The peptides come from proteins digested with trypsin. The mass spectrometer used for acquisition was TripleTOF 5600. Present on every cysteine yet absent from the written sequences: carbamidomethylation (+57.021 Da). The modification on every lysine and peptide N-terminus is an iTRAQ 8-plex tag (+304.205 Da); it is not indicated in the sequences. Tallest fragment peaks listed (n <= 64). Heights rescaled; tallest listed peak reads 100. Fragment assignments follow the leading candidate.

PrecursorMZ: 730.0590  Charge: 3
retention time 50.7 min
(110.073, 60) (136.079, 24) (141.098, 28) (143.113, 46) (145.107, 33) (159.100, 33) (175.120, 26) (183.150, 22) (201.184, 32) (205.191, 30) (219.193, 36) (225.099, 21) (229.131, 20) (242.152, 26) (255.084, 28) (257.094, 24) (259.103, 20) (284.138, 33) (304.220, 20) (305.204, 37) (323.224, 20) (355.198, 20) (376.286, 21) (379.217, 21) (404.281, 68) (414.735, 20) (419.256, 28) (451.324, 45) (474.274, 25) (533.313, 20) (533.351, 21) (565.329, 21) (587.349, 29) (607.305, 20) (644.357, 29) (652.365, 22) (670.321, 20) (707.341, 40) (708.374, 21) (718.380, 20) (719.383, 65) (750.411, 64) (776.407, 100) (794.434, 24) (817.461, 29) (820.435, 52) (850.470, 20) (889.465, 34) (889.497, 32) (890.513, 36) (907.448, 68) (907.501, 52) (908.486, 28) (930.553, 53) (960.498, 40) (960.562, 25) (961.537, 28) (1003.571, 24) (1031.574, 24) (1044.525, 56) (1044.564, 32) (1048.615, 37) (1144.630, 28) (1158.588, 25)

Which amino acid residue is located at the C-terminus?
Residue: arginine (R).

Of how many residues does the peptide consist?
Number of residues: 18.

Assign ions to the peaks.
b5 = 776.407; b1 = 404.281; b4 = 719.383; Imm-H = 110.073; y9 = 1044.525; y7 = 820.435; y6 = 707.341; y8-H2O = 889.465; b6 = 889.497; b9 = 1144.630; y1 = 175.120; a8 = 1003.571; b8 = 1031.574; a1 = 376.286; b2 = 533.313

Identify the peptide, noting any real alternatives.
VEADGLAALHSLTACLSR
Confidence: 99%

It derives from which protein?
MMS19 nucleotide excision repair protein (MMS19, A0ABI7Y4T0), residues 317 to 334.

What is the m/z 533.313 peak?
m/z 533.313 is due to b2, that is, the first 2 residues (VE), charge 1+.

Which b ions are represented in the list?
b1, b2, b4, b5, b6, b8 and b9.

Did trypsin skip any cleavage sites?
None were missed.